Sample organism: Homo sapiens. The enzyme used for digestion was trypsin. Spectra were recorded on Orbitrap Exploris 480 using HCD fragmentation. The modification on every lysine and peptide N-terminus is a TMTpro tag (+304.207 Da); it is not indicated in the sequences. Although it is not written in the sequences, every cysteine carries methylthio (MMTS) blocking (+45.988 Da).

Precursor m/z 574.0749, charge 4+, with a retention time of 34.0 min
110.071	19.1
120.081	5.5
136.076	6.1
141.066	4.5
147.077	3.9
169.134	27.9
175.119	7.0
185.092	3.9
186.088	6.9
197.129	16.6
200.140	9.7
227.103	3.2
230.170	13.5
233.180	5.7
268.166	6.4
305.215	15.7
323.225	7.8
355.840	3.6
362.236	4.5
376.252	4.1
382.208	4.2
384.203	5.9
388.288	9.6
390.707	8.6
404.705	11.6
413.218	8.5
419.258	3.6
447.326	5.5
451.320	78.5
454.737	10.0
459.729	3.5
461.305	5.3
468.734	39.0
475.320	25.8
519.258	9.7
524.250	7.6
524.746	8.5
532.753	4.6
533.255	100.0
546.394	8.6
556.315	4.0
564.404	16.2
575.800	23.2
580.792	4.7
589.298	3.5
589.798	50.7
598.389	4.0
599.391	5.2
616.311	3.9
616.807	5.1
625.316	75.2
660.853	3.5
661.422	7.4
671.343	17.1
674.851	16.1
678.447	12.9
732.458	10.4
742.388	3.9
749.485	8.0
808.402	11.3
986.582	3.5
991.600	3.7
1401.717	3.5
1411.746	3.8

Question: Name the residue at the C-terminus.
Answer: Lysine, K.

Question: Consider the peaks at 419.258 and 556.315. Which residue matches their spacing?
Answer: They sit 137.057 apart, and that matches histidine (H) (residue mass 137.059).

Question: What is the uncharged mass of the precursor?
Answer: 2292.270 Da; that is (m/z − 1.00728) times 4.

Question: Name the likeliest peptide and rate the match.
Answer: {"NHDHQEIAVPVANLK": "secure, 99%"}

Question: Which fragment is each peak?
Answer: 110.07 immonium H | 169.13 internal VP-CO | 186.09 internal AN | 197.13 internal VP | 268.17 internal AVP | 305.22 intact tag | 355.84 b6+++ | 382.21 internal PVAN | 404.71 b4++ | 419.26 b1 | 451.32 y1 | 459.73 b5-H2O++ | 468.73 b5++ | 524.25 b6-H2O++ | 524.75 b6-NH3++ | 533.26 b6++ | 546.39 y2-H2O | 556.32 b2 | 564.40 y2 | 580.79 b7-H2O++ | 589.80 b7++ | 616.31 b8-H2O++ | 616.81 b8-NH3++ | 625.32 b8++ | 661.42 y3-NH3 | 671.34 b3 | 674.85 b9++ | 678.45 y3 | 732.46 y4-NH3 | 749.49 y4 | 808.40 b4

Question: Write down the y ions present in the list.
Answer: y1, y2, y3 and y4.

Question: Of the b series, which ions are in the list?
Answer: b1, b2, b3, b4, b5, b6, b7, b8 and b9.